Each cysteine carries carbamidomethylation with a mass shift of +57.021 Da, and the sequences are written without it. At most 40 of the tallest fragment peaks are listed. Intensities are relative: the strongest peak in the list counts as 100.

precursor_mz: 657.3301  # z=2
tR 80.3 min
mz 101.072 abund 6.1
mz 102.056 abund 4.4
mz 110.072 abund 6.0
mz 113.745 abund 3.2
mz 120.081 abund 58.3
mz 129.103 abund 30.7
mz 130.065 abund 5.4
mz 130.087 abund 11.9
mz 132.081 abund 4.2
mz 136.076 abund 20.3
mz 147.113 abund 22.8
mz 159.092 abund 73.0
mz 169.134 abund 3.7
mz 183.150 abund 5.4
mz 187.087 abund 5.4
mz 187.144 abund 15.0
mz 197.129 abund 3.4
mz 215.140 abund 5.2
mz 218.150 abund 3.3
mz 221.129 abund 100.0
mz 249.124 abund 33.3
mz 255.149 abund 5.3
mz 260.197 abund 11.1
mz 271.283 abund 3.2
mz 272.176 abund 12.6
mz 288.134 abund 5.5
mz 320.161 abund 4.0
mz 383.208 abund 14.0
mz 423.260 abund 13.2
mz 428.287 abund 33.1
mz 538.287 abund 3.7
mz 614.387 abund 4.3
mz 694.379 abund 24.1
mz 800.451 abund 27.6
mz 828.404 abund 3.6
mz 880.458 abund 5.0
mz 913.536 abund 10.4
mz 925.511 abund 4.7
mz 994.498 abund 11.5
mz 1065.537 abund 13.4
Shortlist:
  TFANWGVDYLK, 0.99
Chemical formula: C63H88N14O17
Cleavages seen: 8 of 10
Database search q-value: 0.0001
Precursor neutral mass: 1312.646 Da
Assigned peaks: 147.113 is y1+; 260.197 is y2+; 423.260 is y3+; 538.287 is y4+; 694.379 is y6+; 880.458 is y7+; 994.498 is y8+; 1065.537 is y9+; 249.124 is b2+; 320.161 is b3+; 129.103 is y1-H2O+; 130.087 is y1-NH3+; 221.129 is a2+; 120.081 is F immonium; 136.076 is Y immonium; 159.092 is W immonium

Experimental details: Proteins were subjected to digestion with trypsin. MS instrument: Q Exactive.